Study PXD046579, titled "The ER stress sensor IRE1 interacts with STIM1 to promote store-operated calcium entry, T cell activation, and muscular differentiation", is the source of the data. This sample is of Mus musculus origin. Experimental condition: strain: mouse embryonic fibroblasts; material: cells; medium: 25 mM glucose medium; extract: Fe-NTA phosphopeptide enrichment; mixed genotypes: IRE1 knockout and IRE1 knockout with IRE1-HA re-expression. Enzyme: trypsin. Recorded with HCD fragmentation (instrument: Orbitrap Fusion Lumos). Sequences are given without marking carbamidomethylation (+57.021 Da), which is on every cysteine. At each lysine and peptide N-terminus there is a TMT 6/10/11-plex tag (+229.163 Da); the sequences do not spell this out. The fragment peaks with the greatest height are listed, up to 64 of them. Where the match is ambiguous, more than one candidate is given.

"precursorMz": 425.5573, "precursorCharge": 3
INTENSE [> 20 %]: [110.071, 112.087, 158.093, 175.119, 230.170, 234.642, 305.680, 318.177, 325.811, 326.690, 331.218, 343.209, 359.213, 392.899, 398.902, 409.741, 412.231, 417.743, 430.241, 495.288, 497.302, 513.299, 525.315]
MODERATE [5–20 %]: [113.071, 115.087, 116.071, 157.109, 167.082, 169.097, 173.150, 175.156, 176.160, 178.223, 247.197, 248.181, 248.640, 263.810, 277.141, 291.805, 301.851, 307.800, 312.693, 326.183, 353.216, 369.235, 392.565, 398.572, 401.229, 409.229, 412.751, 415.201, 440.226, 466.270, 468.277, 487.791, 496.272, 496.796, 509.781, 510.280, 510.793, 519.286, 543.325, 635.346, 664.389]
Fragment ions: y1 175.119, y3 343.209, b1 359.213, b2 496.272, b2^2 248.640, b3^2 326.690, y1-18 157.109, y1-17 158.093, y3-17 326.183, y4-98 412.231, y5-98 525.315, y7-98^2 409.741, b3-17 635.346, b3-17^2 318.177, b5-98^2 417.743, b6-98^2 466.270, a1 331.218, a2 468.277, parent-98^3 392.899, int(PA) 169.097, imm H 110.071, imm R-17 112.087, tag ion 230.170
Sequence: EHRLS[+79.9663]PAR - high, 99%
Elemental formula: C48[13C]4H89N17[15N]O17P; Calculated mass: 1273.6495 Da; Share of listed intensity explained: 56%; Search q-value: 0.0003; Protein: Myosin light chain kinase, smooth muscle (Mylk, Q6PDN3); Location: 598-605; Protein's organism: Mus musculus